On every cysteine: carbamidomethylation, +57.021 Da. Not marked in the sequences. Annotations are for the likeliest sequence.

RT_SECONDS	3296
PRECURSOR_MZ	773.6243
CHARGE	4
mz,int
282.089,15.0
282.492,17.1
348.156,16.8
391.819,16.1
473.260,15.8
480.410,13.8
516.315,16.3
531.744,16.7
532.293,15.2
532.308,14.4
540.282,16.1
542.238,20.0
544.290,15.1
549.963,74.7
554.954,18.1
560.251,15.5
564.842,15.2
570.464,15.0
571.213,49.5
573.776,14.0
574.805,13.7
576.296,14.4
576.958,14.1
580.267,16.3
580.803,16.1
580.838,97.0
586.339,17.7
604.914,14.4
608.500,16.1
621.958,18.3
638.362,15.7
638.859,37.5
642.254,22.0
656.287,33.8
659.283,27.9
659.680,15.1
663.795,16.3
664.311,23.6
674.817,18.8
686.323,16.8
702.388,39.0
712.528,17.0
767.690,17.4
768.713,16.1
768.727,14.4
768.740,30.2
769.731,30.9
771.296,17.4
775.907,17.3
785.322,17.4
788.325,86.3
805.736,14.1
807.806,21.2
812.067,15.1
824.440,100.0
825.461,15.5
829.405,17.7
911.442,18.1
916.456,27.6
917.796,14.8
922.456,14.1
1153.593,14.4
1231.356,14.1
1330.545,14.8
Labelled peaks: 532.308 -> y9(2+) | 580.838 -> y10(2+) +P | 638.362 -> y11(2+) +D | 702.388 -> y12(2+) +Q | 775.907 -> y13(2+) +F | 824.440 -> y14(2+) +P | 549.963 -> y14(3+) | 916.456 -> y24(3+) | 659.283 -> b7 | 788.325 -> b8 +E | 911.442 -> b25(3+) | 571.213 -> b6-17 | 642.254 -> b7-17 | 771.296 -> b8-17 | 348.156 -> internal FAE | 656.287 -> internal PSELDN | 638.859 -> y11(2+) iso1
Hits:
#1 DGGNPFAEPSELDNPFQDPAVIQHRPSR picked at isotope +1 (85%)
Modified residues: none
Calculated mass: 3089.4591 Da
From protein: Secretory carrier-associated membrane protein 3 (SCAMP3, O14828)
Precursor neutral mass: 3090.468 Da (M+1 peak)
Order not shown by the fragments: D1-N4, P5-A7, P9-N14, A20-R25, P26-R28

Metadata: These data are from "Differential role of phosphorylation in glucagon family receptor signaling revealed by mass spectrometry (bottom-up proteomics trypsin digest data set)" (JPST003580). Organism(s): Homo sapiens. Recorded for this sample: strain: FreeStyle 293-F; material: cells; treatment: glucagon (1-29); dose: 1 µM; time: 10 min. Cleavage enzyme: trypsin.